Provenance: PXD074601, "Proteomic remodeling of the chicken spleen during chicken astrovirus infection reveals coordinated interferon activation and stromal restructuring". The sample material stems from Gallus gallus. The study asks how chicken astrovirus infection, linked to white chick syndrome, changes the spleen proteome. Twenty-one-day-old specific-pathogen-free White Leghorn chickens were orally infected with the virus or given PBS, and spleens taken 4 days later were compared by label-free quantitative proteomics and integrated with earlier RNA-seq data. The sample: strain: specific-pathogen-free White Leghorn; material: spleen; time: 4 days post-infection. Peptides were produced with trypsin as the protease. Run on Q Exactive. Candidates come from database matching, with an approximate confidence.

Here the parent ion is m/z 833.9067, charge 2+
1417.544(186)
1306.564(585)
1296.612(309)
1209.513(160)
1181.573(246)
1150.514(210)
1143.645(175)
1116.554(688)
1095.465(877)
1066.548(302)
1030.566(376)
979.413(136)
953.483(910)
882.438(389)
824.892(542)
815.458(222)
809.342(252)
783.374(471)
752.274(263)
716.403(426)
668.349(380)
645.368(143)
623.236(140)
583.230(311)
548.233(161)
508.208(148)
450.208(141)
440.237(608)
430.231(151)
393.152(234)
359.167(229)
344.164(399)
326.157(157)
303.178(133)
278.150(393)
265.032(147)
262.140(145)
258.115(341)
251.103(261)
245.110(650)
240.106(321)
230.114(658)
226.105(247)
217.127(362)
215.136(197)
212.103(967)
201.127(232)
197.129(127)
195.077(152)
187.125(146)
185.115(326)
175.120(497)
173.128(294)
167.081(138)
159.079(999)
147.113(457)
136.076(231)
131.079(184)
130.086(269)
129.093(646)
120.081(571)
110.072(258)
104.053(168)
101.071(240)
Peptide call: QELDDIAVDLDHQR [0.99]
PTMs: none; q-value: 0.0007; From protein: Myosin-9 (MYH9, P14105); Position in protein: 1420-1433; Species: Gallus gallus; Observed mass: 1665.799 Da; Stretches of unproven order: Q1-L3, L10-D11
Fragment annotation: 175.120 y1+, 303.178 y2+, 440.237 y3+, 668.349 y5+, 783.374 y6+, 882.438 y7+, 953.483 y8+, 1066.548 y9+, 1181.573 y10+, 1296.612 y11+, 583.230 b5-H2O+, 101.071 a1+, 230.114 a2+, 824.892 precursor-H2O++, 110.072 imm(H)